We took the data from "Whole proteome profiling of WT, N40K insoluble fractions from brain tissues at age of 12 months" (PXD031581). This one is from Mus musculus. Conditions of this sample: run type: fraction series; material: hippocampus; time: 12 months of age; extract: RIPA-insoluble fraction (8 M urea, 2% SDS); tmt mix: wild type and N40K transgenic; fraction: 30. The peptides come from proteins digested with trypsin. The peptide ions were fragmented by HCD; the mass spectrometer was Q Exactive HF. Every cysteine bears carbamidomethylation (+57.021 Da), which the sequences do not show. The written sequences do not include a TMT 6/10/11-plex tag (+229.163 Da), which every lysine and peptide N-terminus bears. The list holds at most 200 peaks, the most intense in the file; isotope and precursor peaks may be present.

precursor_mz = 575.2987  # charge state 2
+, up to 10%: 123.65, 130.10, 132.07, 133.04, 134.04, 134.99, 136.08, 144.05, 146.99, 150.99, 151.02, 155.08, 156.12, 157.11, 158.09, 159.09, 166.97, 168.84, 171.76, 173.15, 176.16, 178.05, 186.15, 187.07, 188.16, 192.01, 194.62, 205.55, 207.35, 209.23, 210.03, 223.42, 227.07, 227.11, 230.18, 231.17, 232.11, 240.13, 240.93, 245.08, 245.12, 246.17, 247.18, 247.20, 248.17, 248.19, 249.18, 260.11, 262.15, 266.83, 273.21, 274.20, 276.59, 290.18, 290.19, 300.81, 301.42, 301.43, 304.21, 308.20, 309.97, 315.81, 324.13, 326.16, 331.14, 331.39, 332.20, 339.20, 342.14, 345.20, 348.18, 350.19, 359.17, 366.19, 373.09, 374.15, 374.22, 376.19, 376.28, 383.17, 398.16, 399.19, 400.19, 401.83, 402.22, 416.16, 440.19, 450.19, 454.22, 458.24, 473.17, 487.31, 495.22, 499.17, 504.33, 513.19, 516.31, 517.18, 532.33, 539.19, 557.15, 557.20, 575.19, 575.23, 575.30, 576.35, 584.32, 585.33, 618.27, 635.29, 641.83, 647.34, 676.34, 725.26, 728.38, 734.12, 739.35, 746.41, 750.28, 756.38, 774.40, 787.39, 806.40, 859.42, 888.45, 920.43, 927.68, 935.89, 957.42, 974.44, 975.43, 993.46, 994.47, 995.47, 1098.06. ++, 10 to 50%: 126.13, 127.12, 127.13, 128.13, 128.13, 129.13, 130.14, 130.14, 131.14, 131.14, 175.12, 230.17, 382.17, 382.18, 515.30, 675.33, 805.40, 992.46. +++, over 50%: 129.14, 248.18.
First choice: N[Deamidated]GLCVNSR
Chance of being right: 0.99
Modified residues: deamidation on N1 | Precursor error: +1.5 ppm | Share of listed intensity explained: 59% | Backbone bonds with an ion: 7 of 7 | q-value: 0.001 | Protein's organism: Mus musculus | Measured neutral mass: 1148.583 Da | Residues the ladder does not order: none
Ion assignments:
129.14,reporter
127.12,reporter
130.14,reporter
128.13,reporter
127.13,reporter
128.13,reporter
131.14,reporter
126.13,reporter
131.14,reporter
129.13,reporter
130.14,reporter
230.17,cleaved tag
805.40,y(7)+
515.30,b(3)+
175.12,y(1)+
675.33,b(4)+
133.04,Imm-C(cam)
158.09,y(1)-NH3+
402.22,b(2)+
345.20,b(1)+
806.40,y(7)+ isotope
647.34,a(4)+
487.31,a(3)+
575.30,prec++
262.15,y(2)+
516.31,b(3)+ isotope
245.12,y(2)-NH3+
359.17,y(3)-NH3+
331.14,int GLC
376.19,y(3)+
635.29,y(5)+
157.11,y(1)-H2O+
618.27,y(5)-NH3+
676.34,b(4)+ isotope
774.40,b(5)+
888.45,b(6)+
374.22,a(2)+
458.24,y(4)-NH3+
787.39,y(7)-H2O+
374.15,int CVN
231.17,cleaved tag isotope
746.41,a(5)+